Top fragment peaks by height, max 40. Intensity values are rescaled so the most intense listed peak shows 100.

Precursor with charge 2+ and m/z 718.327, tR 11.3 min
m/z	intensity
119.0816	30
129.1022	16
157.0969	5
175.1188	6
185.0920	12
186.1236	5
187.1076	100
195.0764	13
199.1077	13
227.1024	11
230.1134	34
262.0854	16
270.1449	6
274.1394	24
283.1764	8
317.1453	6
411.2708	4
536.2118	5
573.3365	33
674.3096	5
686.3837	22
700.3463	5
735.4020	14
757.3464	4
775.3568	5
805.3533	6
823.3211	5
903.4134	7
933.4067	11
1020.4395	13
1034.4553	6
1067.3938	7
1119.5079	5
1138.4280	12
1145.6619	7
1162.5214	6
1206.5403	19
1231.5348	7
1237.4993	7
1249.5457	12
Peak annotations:
- 187.1076: y2
- 274.1394: y3
- 1119.5079: y11
- 1206.5403: y12
- 230.1134: b2
- 317.1453: b3
- 775.3568: b8
- 903.4134: b9
- 1034.4553: b10
- 1162.5214: b11
- 1249.5457: b12
- 757.3464: b8-H2O
- 1231.5348: b12-H2O
- 157.0969: int SP-CO
- 185.0920: int SP
- 186.1236: int GK
Ranking: {"TQSSDGKAQMQSPA": "99%"}
Chemical formula: C56H94N18O24S
Matched intensity: 48%
Bonds covered: 7 of 13
Protein: Plasma kallikrein (KLKB1, P03952)
Organism: Homo sapiens
Precursor neutral mass: 1434.639 Da
Residues the ladder does not order: T1-Q2, S4-A8, P13-A14

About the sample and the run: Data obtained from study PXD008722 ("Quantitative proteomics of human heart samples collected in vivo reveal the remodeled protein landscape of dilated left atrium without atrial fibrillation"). The biological source of the sample is Homo sapiens. The sample: material: right atrium biopsy; clinical group: mitral valve regurgitation; fraction: 7. For digestion, trypsin was used. Instrument used: Q Exactive. Fragmentation used: HCD.